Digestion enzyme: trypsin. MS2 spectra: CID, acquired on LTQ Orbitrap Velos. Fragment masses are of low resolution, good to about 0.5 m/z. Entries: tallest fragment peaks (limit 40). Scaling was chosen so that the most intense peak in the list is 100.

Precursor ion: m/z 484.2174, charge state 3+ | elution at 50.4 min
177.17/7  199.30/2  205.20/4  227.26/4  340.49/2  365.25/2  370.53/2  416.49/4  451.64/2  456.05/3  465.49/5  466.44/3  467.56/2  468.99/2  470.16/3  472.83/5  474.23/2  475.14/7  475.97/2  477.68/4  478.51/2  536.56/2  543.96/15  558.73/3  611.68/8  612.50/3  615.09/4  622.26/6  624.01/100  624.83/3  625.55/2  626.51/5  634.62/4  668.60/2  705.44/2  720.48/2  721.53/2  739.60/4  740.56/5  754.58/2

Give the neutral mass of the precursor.
The m/z less the proton mass (1.00728), all multiplied by 3, is 1449.630 Da.

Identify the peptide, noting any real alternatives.
* GFC[+57.0215]FLEYEDHK[+6.0201] - 95%

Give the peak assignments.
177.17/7[a2]  199.30/2[?]  205.20/4[b2]  227.26/4[?]  340.49/2[?]  365.25/2[b3]  370.53/2[?]  416.49/4[?]  451.64/2[?]  456.05/3[?]  465.49/5[?]  466.44/3[?]  467.56/2[?]  468.99/2[?]  470.16/3[?]  472.83/5[?]  474.23/2[?]  475.14/7[?]  475.97/2[?]  477.68/4[?]  478.51/2[?]  536.56/2[?]  543.96/15[y8^2+]  558.73/3[?]  611.68/8[?]  612.50/3[?]  615.09/4[?]  622.26/6[?]  624.01/100[y9^2+]  624.83/3[?]  625.55/2[?]  626.51/5[?]  634.62/4[?]  668.60/2[?]  705.44/2[?]  720.48/2[?]  721.53/2[?]  739.60/4[?]  740.56/5[?]  754.58/2[b6]

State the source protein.
Heterogeneous nuclear ribonucleoprotein Q (SYNCRIP, O60506), residues 287 to 297; number of other genes with the same peptide: 1.